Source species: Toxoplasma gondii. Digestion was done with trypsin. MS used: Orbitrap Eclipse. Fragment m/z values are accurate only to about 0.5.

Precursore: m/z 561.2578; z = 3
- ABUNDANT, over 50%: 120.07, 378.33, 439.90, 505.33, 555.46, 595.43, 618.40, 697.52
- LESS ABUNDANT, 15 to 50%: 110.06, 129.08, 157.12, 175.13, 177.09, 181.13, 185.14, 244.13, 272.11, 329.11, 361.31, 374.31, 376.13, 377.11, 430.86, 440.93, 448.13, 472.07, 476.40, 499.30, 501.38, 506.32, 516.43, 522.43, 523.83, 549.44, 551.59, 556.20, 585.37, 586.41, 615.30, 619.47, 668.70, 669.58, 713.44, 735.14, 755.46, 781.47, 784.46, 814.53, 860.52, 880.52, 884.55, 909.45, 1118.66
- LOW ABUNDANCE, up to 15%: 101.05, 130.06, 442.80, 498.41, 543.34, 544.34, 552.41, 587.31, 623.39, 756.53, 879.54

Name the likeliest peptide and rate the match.
QC(cam)GFASFEHLMQAR (99%)

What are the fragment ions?
  101.05 a1
  110.06 imm. H
  120.07 imm. F
  157.12 y1-H2O
  175.13 y1
  272.11 b2-NH3
  329.11 b3-NH3
  374.31 y3
  378.33 y6++
  442.80 y7++
  505.33 y4
  506.32 y4 iso1
  516.43 y8++
  523.83 b9-H2O++
  555.46 p-H2O+++
  595.43 y10++
  618.40 y5
  619.47 y5 iso1
  697.52 y12++
  755.46 y6
  756.53 y6 iso1
  884.55 y7
  909.45 b8-H2O
  1118.66 y9